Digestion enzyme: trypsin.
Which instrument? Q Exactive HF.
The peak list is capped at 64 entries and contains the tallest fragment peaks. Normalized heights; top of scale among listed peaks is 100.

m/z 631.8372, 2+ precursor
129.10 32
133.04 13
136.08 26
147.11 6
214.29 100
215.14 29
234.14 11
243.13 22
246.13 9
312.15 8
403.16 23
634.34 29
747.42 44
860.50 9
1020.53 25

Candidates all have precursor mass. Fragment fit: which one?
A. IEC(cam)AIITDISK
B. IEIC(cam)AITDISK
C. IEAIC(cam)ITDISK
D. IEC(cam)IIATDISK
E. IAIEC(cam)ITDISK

Candidate D: IEC(cam)IIATDISK.

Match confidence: 99%
Identified fragments:
ion	m/z
y1	147.11
y2	234.14
y6	634.34
y7	747.42
y8	860.50
y9	1020.53
b2	243.13
b3	403.16
y1-18	129.10
a2	215.14
C(cam) immonium	133.04